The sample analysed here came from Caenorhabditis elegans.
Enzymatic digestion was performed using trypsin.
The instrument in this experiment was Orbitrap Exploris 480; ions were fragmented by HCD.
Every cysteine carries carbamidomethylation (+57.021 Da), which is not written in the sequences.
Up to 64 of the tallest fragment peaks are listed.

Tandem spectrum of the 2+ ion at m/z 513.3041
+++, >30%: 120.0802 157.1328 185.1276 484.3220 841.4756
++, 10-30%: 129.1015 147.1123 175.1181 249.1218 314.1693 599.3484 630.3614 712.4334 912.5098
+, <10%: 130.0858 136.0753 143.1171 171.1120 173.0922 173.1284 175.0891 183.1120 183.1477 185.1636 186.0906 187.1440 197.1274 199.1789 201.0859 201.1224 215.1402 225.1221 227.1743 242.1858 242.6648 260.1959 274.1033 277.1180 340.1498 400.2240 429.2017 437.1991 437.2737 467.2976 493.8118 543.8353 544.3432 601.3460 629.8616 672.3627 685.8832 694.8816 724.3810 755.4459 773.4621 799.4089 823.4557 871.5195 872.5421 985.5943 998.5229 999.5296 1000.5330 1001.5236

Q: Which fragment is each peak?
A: 157.1328 = a2 | 173.0922 = internal-AE-CO | 175.1181 = y1 | 185.1276 = b2 | 201.0859 = internal-AE | 242.6648 = y4++ | 314.1693 = b3 | 467.2976 = y4-NH3 | 484.3220 = y4 | 599.3484 = y5 | 712.4334 = y6 | 823.4557 = y7-H2O | 841.4756 = y7 | 912.5098 = y8

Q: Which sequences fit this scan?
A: LAELDPLVR
Assignment confidence: almost certain